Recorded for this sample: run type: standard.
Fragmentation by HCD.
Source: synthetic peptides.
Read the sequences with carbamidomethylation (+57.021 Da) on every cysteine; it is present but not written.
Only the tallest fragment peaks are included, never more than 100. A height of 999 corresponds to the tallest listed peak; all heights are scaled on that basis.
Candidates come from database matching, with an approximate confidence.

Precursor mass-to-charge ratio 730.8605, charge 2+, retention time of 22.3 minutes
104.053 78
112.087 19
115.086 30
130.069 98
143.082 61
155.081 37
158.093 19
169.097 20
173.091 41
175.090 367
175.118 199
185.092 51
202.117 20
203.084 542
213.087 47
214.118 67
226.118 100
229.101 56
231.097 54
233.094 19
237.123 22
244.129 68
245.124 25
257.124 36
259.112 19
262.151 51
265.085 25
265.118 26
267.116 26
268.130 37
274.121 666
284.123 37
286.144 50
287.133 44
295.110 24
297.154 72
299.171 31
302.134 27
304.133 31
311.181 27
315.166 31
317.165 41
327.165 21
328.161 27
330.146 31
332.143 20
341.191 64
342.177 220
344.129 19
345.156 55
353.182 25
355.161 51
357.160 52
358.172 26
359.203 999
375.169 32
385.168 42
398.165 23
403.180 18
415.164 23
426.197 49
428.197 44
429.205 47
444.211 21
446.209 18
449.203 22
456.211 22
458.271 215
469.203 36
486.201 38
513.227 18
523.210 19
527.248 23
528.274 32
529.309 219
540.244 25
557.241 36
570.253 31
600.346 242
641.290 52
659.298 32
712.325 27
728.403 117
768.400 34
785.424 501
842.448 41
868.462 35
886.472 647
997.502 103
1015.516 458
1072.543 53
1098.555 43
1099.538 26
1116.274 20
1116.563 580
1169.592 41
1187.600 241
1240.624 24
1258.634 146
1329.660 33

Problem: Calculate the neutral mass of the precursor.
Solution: Taking the proton mass 1.00728 off the m/z and then multiplying by 2 gives 1459.706 Da.

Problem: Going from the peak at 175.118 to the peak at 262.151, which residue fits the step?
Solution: The gap is 87.033, which matches serine (S), residue mass 87.032.

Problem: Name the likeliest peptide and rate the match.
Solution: MAAATETGQAAVPSR
Chance of being right: 99%

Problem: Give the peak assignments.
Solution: 359.20 [y3], 274.12 [b3], 886.47 [y9], 1116.56 [y11], 203.08 [b2], 785.42 [y8], 1015.52 [y10], 175.09 [a2], 600.35 [y6], 1187.60 [y12], 342.18 [y3-NH3], 529.31 [y5], 458.27 [y4], 175.12 [y1], 1258.63 [y13], 728.40 [y7], 997.50 [y10-H2O], 226.12 [internal AAT-H2O], 104.05 [immonium M], 244.13 [internal AAT], 214.12 [internal AAA], 341.19 [y3-H2O], 143.08 [internal AA], 345.16 [b4], 231.10 [internal TE], 185.09 [internal PS], 262.15 [y2], 213.09 [internal TE-H2O], 428.20 [b5-H2O], 287.13 [internal TGQ], 1098.56 [y11-H2O], 173.09 [internal AT], 1169.59 [y12-H2O], 317.17 [a4], 155.08 [internal AT-H2O], 284.12 [internal ATE-H2O], 257.12 [internal GQA], 557.24 [b6-H2O], 868.46 [y9-H2O], 768.40 [y8-NH3], 315.17 [internal AAAT], 115.09 [internal AA-CO], 328.16 [internal GQAA], 302.13 [internal ATE], 1099.54 [y11-NH3], 358.17 [internal TGQA], 245.12 [y2-NH3], 1240.62 [y13-H2O], 332.14 [internal TET], 112.09 [immonium R-NH3], 158.09 [y1-NH3], 446.21 [b5], 403.18 [internal ATET]

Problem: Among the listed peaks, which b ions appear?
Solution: b2, b3, b4 and b5.

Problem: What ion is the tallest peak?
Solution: m/z: 359.203 | Ion: y3 | Description: the last 3 residues (PSR), charge 1+

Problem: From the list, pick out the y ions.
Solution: y1, y2, y3, y4, y5, y6, y7, y8, y9, y10, y11, y12 and y13.

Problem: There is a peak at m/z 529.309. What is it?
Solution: m/z 529.309 represents y5, namely the last 5 residues (AVPSR), charge 1+.